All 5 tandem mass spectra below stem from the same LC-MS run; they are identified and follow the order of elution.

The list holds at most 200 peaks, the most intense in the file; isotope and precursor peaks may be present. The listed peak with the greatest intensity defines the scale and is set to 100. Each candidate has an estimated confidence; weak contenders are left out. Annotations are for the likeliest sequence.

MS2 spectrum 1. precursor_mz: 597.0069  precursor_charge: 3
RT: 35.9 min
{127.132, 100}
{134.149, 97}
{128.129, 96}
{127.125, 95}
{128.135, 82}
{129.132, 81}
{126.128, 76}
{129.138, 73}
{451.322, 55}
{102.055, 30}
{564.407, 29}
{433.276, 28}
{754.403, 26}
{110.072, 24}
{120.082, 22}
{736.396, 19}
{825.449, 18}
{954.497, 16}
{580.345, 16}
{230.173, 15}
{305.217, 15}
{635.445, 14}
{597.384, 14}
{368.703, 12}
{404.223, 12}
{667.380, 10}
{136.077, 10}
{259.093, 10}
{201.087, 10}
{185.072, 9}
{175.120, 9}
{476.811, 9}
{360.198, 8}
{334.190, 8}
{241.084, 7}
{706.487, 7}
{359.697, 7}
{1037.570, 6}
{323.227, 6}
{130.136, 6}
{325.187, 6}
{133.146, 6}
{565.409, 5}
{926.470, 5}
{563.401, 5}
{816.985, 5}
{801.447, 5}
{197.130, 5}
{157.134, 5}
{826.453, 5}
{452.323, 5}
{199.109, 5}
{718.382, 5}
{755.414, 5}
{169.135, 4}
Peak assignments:
451.32: y1 +K[TMTpro]
564.41: y2 +L
635.45: y3 +A
706.49: y4 +A
433.28: b1 +[TMTpro]-Q
580.35: b2 +F
667.38: b3 +S
754.40: b4 +S
825.45: b5 +A
954.50: b6 +E
736.40: b4-H2O
201.09: int(AE)
241.08: int(EE-H2O)
259.09: int(EE)
102.06: imm E
120.08: imm F
305.22: tag ion
126.13: reporter ion
127.13: reporter ion
127.13: reporter ion
128.13: reporter ion
128.14: reporter ion
129.13: reporter ion
129.14: reporter ion
130.14: reporter ion
133.15: reporter ion
134.15: reporter ion
452.32: y1 isotope
565.41: y2 isotope
826.45: b5 isotope
Potential peptides: {"[TMTpro]-QFSSAEEAALK[TMTpro]": "99%"}
Formula: C67[13C]14H131N15[15N]4O25
Cleavages seen: 10 of 10
Neutral mass: 1787.999 Da

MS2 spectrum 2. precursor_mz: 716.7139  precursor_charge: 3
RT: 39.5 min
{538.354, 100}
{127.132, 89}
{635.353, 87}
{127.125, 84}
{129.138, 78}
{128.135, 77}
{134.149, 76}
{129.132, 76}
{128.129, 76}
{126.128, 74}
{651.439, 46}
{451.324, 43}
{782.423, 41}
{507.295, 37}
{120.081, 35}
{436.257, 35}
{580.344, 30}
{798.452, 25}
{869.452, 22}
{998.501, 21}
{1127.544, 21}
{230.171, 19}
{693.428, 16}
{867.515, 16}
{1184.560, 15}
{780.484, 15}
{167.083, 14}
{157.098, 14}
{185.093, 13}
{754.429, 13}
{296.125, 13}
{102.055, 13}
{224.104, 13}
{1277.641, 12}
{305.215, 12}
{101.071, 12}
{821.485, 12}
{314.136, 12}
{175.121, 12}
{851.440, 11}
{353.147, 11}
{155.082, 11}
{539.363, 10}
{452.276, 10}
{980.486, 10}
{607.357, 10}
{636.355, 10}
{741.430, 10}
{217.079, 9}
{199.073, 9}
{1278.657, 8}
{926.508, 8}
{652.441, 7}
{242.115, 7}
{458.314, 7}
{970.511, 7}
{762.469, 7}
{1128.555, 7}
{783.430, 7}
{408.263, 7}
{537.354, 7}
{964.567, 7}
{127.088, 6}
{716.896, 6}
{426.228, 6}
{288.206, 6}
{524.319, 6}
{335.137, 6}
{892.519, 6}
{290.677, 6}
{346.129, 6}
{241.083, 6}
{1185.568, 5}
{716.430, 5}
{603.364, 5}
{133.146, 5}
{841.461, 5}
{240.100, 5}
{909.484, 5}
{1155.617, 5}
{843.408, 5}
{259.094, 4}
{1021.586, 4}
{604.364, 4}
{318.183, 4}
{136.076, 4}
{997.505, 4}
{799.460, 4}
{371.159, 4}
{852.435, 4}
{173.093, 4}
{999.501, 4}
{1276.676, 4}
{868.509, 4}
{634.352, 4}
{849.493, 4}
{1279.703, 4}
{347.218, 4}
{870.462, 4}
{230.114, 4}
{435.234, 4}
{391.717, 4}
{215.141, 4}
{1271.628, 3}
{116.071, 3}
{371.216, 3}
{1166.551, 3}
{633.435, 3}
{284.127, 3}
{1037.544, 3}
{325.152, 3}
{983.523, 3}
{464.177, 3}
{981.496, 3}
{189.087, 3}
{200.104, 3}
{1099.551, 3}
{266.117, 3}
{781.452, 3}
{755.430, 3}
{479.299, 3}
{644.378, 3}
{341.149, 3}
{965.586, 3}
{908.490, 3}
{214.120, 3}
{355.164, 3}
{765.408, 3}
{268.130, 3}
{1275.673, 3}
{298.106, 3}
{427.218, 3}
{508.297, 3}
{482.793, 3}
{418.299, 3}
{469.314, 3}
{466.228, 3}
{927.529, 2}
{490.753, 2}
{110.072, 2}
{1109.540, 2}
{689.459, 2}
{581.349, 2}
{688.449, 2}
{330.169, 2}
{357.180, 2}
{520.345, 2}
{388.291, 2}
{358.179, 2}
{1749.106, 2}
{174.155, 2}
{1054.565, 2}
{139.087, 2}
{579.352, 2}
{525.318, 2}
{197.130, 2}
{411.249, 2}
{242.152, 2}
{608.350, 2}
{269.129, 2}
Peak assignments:
451.32: y1 +K[TMTpro]
538.35: y2 +S
651.44: y3 +L
780.48: y4 +E
867.52: y5 +S
964.57: y6 +P
1021.59: y7 +G
436.26: b1 +[TMTpro]-M
507.30: b2 +A
635.35: b3 +Q
782.42: b4 +F
869.45: b5 +S
998.50: b6 +E
1127.54: b7 +E
1184.56: b8 +G
520.35: y2-H2O
633.44: y3-H2O
762.47: y4-H2O
851.44: b5-H2O
980.49: b6-H2O
1109.54: b7-H2O
1166.55: b8-H2O
408.26: a1
479.30: a2
607.36: a3
754.43: a4
841.46: a5
1099.55: a7
127.09: int(GP-CO)
155.08: int(GP)
157.10: int(PS-CO)
167.08: int(PS-H2O)
185.09: int(PS)
200.10: int(AQ)
224.10: int(GPS-H2O)
241.08: int(EE-H2O)
242.12: int(GPS)
259.09: int(EE)
266.12: int(EGP-H2O)
284.13: int(EGP)
296.13: int(PSE-H2O)
314.14: int(PSE)
330.17: int(SEL)
346.13: int(SEE)
371.16: int(EGPS)
427.22: int(PSEL)
101.07: imm Q
102.06: imm E
120.08: imm F
305.22: tag ion
126.13: reporter ion
127.13: reporter ion
127.13: reporter ion
128.13: reporter ion
128.14: reporter ion
129.13: reporter ion
129.14: reporter ion
133.15: reporter ion
134.15: reporter ion
508.30: b2 isotope
636.36: b3 isotope
652.44: y3 isotope
755.43: a4 isotope
783.43: b4 isotope
870.46: b5 isotope
981.50: b6-H2O isotope
999.50: b6 isotope
1128.56: b7 isotope
1185.57: b8 isotope
Potential peptides: {"[TMTpro]-MAQFSEEGPSELSK[TMTpro]": "99%"}
Formula: C81[13C]14H152N18[15N]4O31S
Cleavages seen: 13 of 13
Neutral mass: 2147.120 Da

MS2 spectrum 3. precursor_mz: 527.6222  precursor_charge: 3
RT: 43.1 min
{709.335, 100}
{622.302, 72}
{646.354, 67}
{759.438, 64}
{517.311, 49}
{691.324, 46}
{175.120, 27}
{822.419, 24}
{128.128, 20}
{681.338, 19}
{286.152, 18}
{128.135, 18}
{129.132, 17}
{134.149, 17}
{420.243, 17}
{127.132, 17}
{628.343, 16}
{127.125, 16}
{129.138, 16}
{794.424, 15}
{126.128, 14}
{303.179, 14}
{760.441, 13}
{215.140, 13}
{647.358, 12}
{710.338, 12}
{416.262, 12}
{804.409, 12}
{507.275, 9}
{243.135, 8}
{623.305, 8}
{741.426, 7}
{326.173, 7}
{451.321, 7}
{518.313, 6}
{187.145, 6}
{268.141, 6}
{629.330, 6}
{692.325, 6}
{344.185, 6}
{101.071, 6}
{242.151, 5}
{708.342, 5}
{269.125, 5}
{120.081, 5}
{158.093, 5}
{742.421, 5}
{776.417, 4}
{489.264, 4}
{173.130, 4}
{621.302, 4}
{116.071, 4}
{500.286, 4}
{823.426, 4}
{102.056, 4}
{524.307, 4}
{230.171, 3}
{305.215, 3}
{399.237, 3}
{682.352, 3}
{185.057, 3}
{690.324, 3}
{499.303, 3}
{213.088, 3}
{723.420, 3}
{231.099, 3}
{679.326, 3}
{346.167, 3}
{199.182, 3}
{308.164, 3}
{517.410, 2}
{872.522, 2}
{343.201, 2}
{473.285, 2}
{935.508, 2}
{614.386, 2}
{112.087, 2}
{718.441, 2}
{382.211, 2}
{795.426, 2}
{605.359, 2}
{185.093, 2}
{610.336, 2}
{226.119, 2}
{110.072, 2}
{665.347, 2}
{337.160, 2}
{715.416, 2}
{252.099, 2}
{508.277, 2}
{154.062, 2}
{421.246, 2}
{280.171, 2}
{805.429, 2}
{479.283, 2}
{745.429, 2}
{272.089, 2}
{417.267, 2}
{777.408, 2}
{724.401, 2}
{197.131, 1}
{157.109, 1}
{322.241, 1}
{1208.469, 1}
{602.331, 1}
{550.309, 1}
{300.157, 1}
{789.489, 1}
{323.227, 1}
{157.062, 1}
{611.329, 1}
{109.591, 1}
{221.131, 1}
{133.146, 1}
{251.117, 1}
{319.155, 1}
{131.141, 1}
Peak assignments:
175.12: y1 +R
303.18: y2 +Q
416.26: y3 +L
517.31: y4 +T
646.35: y5 +E
759.44: y6 +L
872.52: y7 +I
420.24: b1 +[TMTpro]-D
507.28: b2 +S
622.30: b3 +D
709.34: b4 +S
822.42: b5 +I
935.51: b6 +L
157.11: y1-H2O
158.09: y1-NH3
286.15: y2-NH3
399.24: y3-NH3
499.30: y4-H2O
500.29: y4-NH3
628.34: y5-H2O
629.33: y5-NH3
741.43: y6-H2O
489.26: b2-H2O
691.32: b4-H2O
804.41: b5-H2O
479.28: a2
681.34: a4
794.42: a5
187.15: int(TL-CO)
197.13: int(TL-H2O)
213.09: int(ET-H2O)
215.14: int(TL)
231.10: int(ET)
242.15: int(LQ)
243.14: int(LE)
326.17: int(LET-H2O)
343.20: int(TLQ)
344.19: int(LET)
101.07: imm Q
102.06: imm E
112.09: imm R-NH3
305.22: tag ion
126.13: reporter ion
127.13: reporter ion
127.13: reporter ion
128.13: reporter ion
128.14: reporter ion
129.13: reporter ion
129.14: reporter ion
131.14: reporter ion
133.15: reporter ion
134.15: reporter ion
417.27: y3 isotope
421.25: b1 isotope
508.28: b2 isotope
518.31: y4 isotope
623.31: b3 isotope
647.36: y5 isotope
692.33: b4-H2O isotope
710.34: b4 isotope
760.44: y6 isotope
795.43: a5 isotope
823.43: b5 isotope
Potential peptides: {"[TMTpro]-DSDSILETLQR": "99%"}
Formula: C60[13C]7H114N16[15N]2O25
Cleavages seen: 10 of 10
Neutral mass: 1579.845 Da

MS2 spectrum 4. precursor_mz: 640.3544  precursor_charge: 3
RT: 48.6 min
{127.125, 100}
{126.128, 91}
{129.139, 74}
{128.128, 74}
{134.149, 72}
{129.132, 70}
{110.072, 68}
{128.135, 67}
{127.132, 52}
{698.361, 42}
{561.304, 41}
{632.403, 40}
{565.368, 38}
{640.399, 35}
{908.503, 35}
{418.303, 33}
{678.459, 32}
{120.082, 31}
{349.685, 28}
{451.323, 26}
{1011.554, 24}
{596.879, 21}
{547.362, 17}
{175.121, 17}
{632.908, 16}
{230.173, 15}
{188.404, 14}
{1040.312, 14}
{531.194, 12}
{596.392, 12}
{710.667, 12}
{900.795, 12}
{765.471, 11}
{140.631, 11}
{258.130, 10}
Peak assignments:
175.12: y1 +R
561.30: y5
698.36: y6 +H
349.69: y6++
908.50: y8 +PI
418.30: b1 +[TMTpro]-L
565.37: b2 +F
678.46: b3 +L
765.47: b4 +S
1011.55: b6 +MD
547.36: b2-H2O
110.07: imm H
120.08: imm F
126.13: reporter ion
127.13: reporter ion
127.13: reporter ion
128.13: reporter ion
128.14: reporter ion
129.13: reporter ion
129.14: reporter ion
134.15: reporter ion
Potential peptides: {"[TMTpro]-LFLSMDPIHGEISR": "99%"}
Formula: C80[13C]7H140N20[15N]2O24S
Cleavages seen: 8 of 13
Neutral mass: 1918.041 Da

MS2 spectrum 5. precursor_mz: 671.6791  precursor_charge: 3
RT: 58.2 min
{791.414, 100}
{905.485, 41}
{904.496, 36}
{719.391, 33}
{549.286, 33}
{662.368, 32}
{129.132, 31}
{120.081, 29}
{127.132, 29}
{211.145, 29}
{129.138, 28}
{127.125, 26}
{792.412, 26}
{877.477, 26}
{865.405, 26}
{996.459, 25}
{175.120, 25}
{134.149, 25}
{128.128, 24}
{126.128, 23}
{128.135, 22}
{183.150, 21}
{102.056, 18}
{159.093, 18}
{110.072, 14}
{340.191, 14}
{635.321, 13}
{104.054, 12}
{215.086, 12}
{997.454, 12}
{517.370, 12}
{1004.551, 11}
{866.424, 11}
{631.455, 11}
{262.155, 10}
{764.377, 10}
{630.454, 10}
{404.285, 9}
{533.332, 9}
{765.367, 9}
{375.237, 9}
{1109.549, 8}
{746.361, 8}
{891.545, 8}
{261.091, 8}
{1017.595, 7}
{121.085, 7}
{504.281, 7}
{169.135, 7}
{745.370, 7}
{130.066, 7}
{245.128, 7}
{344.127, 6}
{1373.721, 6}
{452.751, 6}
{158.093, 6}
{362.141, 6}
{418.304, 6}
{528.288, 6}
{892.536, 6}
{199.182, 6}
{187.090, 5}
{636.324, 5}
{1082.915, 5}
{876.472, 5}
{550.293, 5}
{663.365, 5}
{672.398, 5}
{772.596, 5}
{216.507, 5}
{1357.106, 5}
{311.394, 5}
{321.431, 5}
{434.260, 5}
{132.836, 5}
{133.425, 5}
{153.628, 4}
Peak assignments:
175.12: y1 +R
262.16: y2 +S
375.24: y3 +I
504.28: y4 +E
635.32: y5 +M
764.38: y6 +E
865.41: y7 +T
996.46: y8 +M
1109.55: y9 +I
434.26: b1 +[TMTpro]-E
549.29: b2 +D
662.37: b3 +L
791.41: b4 +E
904.50: b5 +L
1017.60: b6 +I
158.09: y1-NH3
245.13: y2-NH3
746.36: y6-H2O
261.09: int(EM)
344.13: int(MTE-H2O)
362.14: int(MTE)
102.06: imm E
104.05: imm M
126.13: reporter ion
127.13: reporter ion
127.13: reporter ion
128.13: reporter ion
128.14: reporter ion
129.13: reporter ion
129.14: reporter ion
134.15: reporter ion
550.29: b2 isotope
636.32: y5 isotope
792.41: b4 isotope
997.45: y8 isotope
Potential peptides: {"[TMTpro]-EDLELIMTEMEISR": "99%"}
Formula: C79[13C]7H146N18[15N]2O30S2
Cleavages seen: 13 of 13
Neutral mass: 2012.015 Da

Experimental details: Species of origin: Mus musculus. Recorded for this sample: material: medial prefrontal cortex. Protein digestion was performed with trypsin. The instrument used was Orbitrap Fusion Lumos.